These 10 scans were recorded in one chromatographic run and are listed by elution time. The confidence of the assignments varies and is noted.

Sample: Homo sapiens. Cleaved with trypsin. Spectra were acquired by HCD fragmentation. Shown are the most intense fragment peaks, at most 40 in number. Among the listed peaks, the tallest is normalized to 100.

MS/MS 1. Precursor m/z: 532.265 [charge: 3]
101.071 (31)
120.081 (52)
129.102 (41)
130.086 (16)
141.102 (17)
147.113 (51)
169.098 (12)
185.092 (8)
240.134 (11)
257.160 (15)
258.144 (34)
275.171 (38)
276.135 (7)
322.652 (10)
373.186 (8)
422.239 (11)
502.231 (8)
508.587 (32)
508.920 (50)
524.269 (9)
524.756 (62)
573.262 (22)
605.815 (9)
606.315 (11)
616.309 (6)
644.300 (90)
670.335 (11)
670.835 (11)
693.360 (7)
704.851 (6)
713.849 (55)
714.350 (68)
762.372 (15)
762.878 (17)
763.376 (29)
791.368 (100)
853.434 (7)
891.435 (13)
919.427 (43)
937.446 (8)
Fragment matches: 714.35 is y15(2+)+i, 713.85 is y15(2+), 147.11 is y1, 508.92 is y16(3+)+i, 129.10 is y1-H2O, 275.17 is y3, 258.14 is y3-NH3, 508.59 is y16(3+), 763.38 is y16(2+)+2i, 141.10 is a2, 762.88 is y16(2+)+i, 130.09 is y1-NH3, 762.37 is y16(2+), 257.16 is y3-H2O, 169.10 is b2, 606.32 is y13(2+)+i, 670.84 is y14(2+)+i, 670.34 is y14(2+), 605.82 is y13(2+), 704.85 is y15-H2O(2+)
Proposed peptide: APSESARGPPGPTDGAK
Estimated confidence: high
Modified residues: none
Bonds covered: 6 of 16

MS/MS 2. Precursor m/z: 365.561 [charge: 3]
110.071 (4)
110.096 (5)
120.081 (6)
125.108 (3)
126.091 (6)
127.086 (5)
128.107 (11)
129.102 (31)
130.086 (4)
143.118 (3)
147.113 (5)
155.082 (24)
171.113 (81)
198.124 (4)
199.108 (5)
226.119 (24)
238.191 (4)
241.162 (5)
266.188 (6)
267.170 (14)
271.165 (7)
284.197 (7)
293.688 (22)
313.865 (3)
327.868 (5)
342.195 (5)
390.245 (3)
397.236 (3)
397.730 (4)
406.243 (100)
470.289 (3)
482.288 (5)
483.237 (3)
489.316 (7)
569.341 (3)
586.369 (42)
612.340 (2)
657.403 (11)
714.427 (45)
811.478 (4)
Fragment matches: 406.24 is y8(2+), 714.43 is y7, 586.37 is y5, 129.10 is y1-H2O, 155.08 is int PG, 226.12 is int PGA, 293.69 is y5(2+), 267.17 is b2-NH3, 128.11 is a1, 657.40 is y6, 489.32 is y4, 271.17 is y8(3+), 284.20 is b2, 266.19 is b2-H2O, 127.09 is int PG-CO, 147.11 is y1, 130.09 is y1-NH3, 811.48 is y8, 397.73 is y8-NH3(2+), 569.34 is y5-NH3, 470.29 is y9(2+), 390.25 is y3, 397.24 is y8-H2O(2+), 313.87 is y9(3+)
Proposed peptide: (+42.01)-LKPGAPVRSK
Estimated confidence: very high
Modified residues: acetylation on the N-terminus
Bonds covered: 8 of 9

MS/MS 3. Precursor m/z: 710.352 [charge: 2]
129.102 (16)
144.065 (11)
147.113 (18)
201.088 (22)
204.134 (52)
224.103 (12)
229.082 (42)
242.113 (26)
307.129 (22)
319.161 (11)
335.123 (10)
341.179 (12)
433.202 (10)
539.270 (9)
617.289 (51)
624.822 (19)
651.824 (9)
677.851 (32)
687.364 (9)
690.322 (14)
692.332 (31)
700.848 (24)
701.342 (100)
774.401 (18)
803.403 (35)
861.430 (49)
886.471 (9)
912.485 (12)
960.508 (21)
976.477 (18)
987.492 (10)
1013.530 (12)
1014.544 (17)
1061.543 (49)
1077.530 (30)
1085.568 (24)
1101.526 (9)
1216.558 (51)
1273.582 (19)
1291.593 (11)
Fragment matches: 701.34 is parent-H2O(2+), 204.13 is y2, 1216.56 is b11, 617.29 is y7, 803.40 is b6, 242.11 is int PSG, 1085.57 is y11, 307.13 is a2, 1273.58 is b12, 624.82 is y12(2+), 147.11 is y1, 1014.54 is y10, 129.10 is y1-H2O, 690.32 is b5, 224.10 is int PSG-H2O, 144.07 is a1, 319.16 is y3, 433.20 is y5, 335.12 is b2, 987.49 is b8, 886.47 is y9, 1101.53 is b10
Proposed peptide: (+42.01)-EYAQRIPSGGDGK
Estimated confidence: high
Modified residues: acetylation on the N-terminus
Bonds covered: 10 of 12

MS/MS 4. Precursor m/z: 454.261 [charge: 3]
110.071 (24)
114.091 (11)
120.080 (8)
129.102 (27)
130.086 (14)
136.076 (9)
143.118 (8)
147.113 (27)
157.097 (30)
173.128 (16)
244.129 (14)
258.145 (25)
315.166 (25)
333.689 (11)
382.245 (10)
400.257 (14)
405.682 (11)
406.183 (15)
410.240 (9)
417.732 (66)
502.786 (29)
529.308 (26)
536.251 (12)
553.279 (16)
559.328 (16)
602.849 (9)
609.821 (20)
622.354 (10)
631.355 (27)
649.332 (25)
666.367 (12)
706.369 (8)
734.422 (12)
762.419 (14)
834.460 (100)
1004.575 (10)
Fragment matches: 834.46 is y7, 417.73 is y7(2+), 157.10 is b2, 502.79 is y9(2+), 147.11 is y1, 631.36 is y12(2+), 129.10 is a2, 529.31 is y4, 315.17 is int GSLG, 258.15 is y2-H2O, 110.07 is imm. H, 559.33 is y10(2+), 244.13 is b3, 130.09 is y1-NH3, 666.37 is y5, 333.69 is y5(2+), 622.35 is y12-H2O(2+), 602.85 is y11(2+)
Proposed peptide: VGSLGLPAHPREK
Estimated confidence: very high
Modified residues: none
Bonds covered: 8 of 12

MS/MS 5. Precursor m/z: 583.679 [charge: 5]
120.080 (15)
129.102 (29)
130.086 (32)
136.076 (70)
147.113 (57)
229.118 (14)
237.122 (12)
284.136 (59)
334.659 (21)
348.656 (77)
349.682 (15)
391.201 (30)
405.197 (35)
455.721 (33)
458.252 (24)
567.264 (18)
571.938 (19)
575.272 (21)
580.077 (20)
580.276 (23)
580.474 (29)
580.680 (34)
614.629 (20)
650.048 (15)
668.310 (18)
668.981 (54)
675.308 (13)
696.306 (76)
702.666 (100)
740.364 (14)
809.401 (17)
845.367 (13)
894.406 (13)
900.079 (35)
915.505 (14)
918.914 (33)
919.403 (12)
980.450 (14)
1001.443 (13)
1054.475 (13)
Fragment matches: 702.67 is y18(3+), 348.66 is b6(2+), 696.31 is b6, 136.08 is imm. Y, 284.14 is b5(2+), 147.11 is y1, 668.98 is y17(3+), 405.20 is b7(2+), 580.68 is parent-NH3(5+)+2i, 455.72 is b8(2+), 918.91 is b15(2+), 130.09 is y1-NH3, 580.47 is parent-NH3(5+)+i, 129.10 is y1-H2O, 458.25 is y9(2+), 580.28 is parent-NH3(5+), 614.63 is y16(3+), 580.08 is parent-H2O(5+), 571.94 is y15(3+), 567.26 is b5, 668.31 is a6, 809.40 is b7, 120.08 is imm. F, 915.51 is y9, 740.36 is y19(3+), 845.37 is b14(2+), 237.12 is y5-NH3(2+)
Proposed peptide: HRTGDEITYQC(+57.02)RN(+0.98)GFYPATRGNTAK
Estimated confidence: moderate
Next best: HRTGDEITYQ(+0.98)C(+57.02)RNGFYPATRGNTAK [very low]
Localization is not certain.

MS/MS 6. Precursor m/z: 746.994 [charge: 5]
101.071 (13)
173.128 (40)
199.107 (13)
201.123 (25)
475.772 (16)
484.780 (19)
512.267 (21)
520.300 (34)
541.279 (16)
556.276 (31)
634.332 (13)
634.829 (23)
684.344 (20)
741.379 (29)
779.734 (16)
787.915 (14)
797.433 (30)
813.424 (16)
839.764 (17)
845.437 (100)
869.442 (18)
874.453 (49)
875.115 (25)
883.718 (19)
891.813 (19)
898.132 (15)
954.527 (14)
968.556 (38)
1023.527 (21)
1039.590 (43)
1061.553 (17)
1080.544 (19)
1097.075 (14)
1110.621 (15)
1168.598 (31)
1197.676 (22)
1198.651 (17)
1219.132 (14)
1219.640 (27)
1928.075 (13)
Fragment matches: 845.44 is y27(3+), 874.45 is y28(3+), 1039.59 is b11, 173.13 is a2, 968.56 is b10, 520.30 is b11(2+), 1168.60 is y25(2+), 556.28 is y6, 797.43 is y8, 1219.64 is y26(2+)+i, 201.12 is b2, 1197.68 is b13, 1023.53 is y10, 512.27 is y10(2+), 684.34 is y7, 1080.54 is y11, 484.78 is b10(2+), 475.77 is b10-H2O(2+), 898.13 is y29(3+), 1110.62 is b12, 1219.13 is y26(2+), 101.07 is imm. Q, 199.11 is int PT
Proposed peptide: TVIRLPSGSGAASPTGSAVDIRAGAISASGPELQGAGHSK
Estimated confidence: high
Modified residues: none
Bonds covered: 12 of 39

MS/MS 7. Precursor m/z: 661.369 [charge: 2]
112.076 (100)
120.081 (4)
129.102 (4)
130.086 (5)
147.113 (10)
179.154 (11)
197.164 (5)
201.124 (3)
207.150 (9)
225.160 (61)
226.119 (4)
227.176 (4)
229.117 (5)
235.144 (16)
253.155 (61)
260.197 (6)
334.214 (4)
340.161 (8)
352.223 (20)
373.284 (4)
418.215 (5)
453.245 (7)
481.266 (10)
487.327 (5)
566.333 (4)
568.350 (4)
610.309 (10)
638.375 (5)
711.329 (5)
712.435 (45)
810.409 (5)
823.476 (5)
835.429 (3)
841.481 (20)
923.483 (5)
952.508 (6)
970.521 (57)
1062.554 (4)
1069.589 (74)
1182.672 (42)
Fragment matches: 112.08 is a1, 1069.59 is y9, 253.16 is b2, 225.16 is a2, 970.52 is y8, 712.44 is y6, 1182.67 is y10, 352.22 is b3, 841.48 is y7, 235.14 is b2-H2O, 481.27 is b4, 610.31 is b5, 147.11 is y1, 340.16 is int PQN, 453.25 is int PQNL, 260.20 is y2, 952.51 is y8-H2O, 130.09 is y1-NH3, 229.12 is int VE, 823.48 is y7-H2O, 487.33 is y4, 566.33 is int PQNLI, 226.12 is int PQ, 1062.55 is b9, 129.10 is y1-H2O, 334.21 is b3-H2O, 373.28 is y3, 227.18 is int LI, 201.12 is int VE-CO
Proposed peptide: (+42.01)-PLVEEPQNLIK
Estimated confidence: very high
Modified residues: acetylation on the N-terminus
Bonds covered: 9 of 10

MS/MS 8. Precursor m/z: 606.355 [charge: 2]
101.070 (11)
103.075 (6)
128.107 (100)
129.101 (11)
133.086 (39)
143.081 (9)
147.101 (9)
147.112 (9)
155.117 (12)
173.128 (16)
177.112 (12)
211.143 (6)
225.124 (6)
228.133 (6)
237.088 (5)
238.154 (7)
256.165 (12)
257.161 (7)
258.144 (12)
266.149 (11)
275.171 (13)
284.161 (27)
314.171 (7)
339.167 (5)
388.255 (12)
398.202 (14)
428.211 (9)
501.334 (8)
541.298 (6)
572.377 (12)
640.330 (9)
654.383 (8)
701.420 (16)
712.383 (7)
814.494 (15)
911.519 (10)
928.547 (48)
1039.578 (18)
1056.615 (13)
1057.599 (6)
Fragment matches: 128.11 is a1, 928.55 is y8, 284.16 is b2, 1039.58 is y9-NH3, 701.42 is y6, 814.49 is y7, 398.20 is b3, 1056.62 is y9, 275.17 is y2, 388.26 is y3, 572.38 is y5, 256.17 is a2, 258.14 is y2-NH3, 101.07 is imm. Q, 129.10 is y1-H2O, 266.15 is b2-H2O, 911.52 is y8-NH3, 147.11 is y1, 428.21 is int NLEA, 640.33 is b5, 501.33 is y4, 257.16 is y2-H2O, 314.17 is int LEA, 228.13 is int NL
Proposed peptide: (+42.01)-IQNLEALLQK
Estimated confidence: very high
Modified residues: acetylation on the N-terminus
Bonds covered: 9 of 9

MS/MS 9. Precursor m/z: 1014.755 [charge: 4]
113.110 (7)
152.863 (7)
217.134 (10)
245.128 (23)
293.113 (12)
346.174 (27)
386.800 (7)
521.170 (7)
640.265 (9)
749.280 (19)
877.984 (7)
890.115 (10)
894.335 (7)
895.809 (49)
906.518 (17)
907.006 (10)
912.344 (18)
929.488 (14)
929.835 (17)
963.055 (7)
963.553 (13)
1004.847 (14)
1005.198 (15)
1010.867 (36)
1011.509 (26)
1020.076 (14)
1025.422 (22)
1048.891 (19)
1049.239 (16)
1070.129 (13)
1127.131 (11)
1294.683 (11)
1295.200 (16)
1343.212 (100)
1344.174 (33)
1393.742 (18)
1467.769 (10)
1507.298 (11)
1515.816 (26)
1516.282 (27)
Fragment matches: 1343.21 is y25(2+), 895.81 is y25(3+), 1010.87 is y28(3+), 346.17 is int PFT, 1515.82 is y28(2+), 245.13 is int PF, 1025.42 is b9, 749.28 is b7, 912.34 is b8, 1393.74 is y26(2+), 906.52 is y17(2+), 1020.08 is y19(2+), 929.49 is y26(3+), 963.55 is y18(2+)+i, 293.11 is int EY, 1294.68 is y24(2+), 1507.30 is y28-NH3(2+), 1127.13 is y21(2+), 217.13 is int PF-CO, 521.17 is b5, 963.06 is y18(2+), 894.34 is b8-H2O
Proposed peptide: DGSC(+57.02)TVEYIPFTPGDYDVNITFGGRPIPGSPFRVPVK isolated at M+1
Estimated confidence: high
Modified residues: carbamidomethylation on C4
Bonds covered: 11 of 36

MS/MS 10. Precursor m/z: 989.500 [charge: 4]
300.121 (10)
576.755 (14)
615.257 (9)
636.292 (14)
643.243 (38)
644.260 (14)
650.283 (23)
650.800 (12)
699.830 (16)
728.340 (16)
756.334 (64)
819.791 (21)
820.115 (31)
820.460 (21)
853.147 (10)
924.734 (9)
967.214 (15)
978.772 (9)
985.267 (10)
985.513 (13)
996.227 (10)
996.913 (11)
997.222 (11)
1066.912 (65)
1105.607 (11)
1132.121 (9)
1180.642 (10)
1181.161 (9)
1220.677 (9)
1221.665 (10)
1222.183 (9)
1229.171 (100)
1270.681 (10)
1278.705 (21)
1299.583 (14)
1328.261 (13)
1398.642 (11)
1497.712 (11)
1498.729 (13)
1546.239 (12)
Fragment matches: 1229.17 is y23(2+), 1066.91 is y30(3+), 756.33 is b6, 643.24 is b5, 650.28 is b11(2+), 1278.71 is y24(2+), 819.79 is y23(3+), 728.34 is a6, 699.83 is b12(2+), 967.21 is y27(3+), 576.76 is b10(2+), 1299.58 is b11, 1328.26 is y25(2+), 1497.71 is b13, 1398.64 is b12, 300.12 is int PDS, 996.23 is y28(3+), 1180.64 is y22(2+), 615.26 is a5, 1220.68 is y23-NH3(2+)
Proposed peptide: FNDEHIPDSPFVVPVASLSDDARRLTVTSLQETGLK isolated at M+1
Estimated confidence: high
Modified residues: none
Bonds covered: 9 of 35